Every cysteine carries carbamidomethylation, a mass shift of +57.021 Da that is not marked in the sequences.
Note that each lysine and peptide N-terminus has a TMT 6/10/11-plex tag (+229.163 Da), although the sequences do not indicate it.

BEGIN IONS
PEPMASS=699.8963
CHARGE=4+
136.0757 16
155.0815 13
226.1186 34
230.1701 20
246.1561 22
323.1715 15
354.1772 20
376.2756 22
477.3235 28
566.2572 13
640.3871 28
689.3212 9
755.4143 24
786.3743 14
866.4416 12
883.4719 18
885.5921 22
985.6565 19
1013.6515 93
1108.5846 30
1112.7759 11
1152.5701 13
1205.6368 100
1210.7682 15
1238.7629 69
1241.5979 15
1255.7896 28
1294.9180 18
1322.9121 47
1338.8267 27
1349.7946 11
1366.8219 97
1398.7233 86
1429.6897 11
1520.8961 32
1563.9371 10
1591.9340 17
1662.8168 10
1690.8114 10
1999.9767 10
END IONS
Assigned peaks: 376.2756 y1+ | 477.3235 y2+ | 640.3871 y3+ | 755.4143 y4+ | 883.4719 y5+ | 1108.5846 y7+ | 1205.6368 y8+ | 885.5921 b4+ | 1013.6515 b5+ | 1238.7629 b7+ | 1366.8219 b8+ | 1520.8961 b10+ | 1591.9340 b11+ | 866.4416 y5-NH3+ | 1349.7946 b8-NH3+ | 985.6565 a5+ | 1210.7682 a7+ | 1338.8267 a8+ | 1563.9371 a11+ | 155.0815 PG internal | 226.1186 QP internal | 323.1715 PPQ internal | 354.1772 QQP internal | 566.2572 PPQQD internal | 136.0757 immonium Y | 230.1701 intact tag
Best candidate: KIGQQPQQPGAPPQQDYTK [high, 99%]
Chemical formula: C116[13C]12H205N30[15N]3O36; Explained intensity: 73%; Backbone bonds with an ion: 12 of 18; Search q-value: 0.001; Protein's organism: Homo sapiens

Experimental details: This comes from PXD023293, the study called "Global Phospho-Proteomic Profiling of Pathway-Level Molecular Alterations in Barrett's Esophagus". Sample from Homo sapiens. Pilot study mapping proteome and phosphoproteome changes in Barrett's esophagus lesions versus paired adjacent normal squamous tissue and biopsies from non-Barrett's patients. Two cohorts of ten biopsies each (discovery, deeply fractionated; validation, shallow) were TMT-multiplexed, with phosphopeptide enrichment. Experimental condition: material: esophageal biopsy; multiplexed: Barrett's esophagus, paired adjacent normal and non-Barrett's control biopsies. Proteins were proteolysed with trypsin. Spectrometer: Q Exactive HF-X. Multiply charged fragments may be listed at their singly charged m/z, since the data were charge-deconvoluted.